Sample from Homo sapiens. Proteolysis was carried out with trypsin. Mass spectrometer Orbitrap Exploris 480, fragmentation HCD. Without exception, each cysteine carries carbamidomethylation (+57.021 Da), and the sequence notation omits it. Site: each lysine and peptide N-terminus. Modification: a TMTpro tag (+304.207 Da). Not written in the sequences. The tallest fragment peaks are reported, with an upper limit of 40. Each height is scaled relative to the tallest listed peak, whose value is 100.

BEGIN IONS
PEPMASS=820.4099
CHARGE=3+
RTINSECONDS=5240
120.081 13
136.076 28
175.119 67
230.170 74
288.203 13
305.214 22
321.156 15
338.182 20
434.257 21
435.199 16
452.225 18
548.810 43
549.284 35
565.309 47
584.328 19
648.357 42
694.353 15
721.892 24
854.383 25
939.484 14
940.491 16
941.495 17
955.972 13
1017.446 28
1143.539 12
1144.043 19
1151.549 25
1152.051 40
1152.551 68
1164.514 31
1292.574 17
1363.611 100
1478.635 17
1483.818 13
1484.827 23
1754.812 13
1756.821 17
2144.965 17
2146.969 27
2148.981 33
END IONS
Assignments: 175.12 = y1+ +R | 338.18 = y2+ +Y | 452.23 = y3+ +N | 565.31 = y4+ +L | 694.35 = y5+ +E | 854.38 = y6+ +C | 1017.45 = y7+ +Y | 1164.51 = y8+ +F | 1292.57 = y9+ +Q | 1363.61 = y10+ +A | 1478.64 = y11+ +D | 955.97 = y12++ +K | 434.26 = b1+ +E | 549.28 = b2+ +D | 548.81 = b4++ +KD | 584.33 = b5++ +A | 648.36 = b6++ +Q | 721.89 = b7++ +F | 321.16 = y2-NH3+ | 435.20 = y3-NH3+ | 120.08 = Imm-F | 136.08 = Imm-Y | 305.21 = tag ion
Assignment: EDKDAQFYCELNYR
Posterior probability: 0.99
Mods: only the fixed ones
Chemical formula: C96[13C]14H165N23[15N]4O34S
Bonds covered: 13 of 13
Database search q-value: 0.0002
Protein match: Cell surface glycoprotein MUC18 (MCAM, P43121)
Protein positions: 215-228
Protein's organism: Homo sapiens
Precursor neutral mass: 2458.208 Da
Order not shown by the fragments: none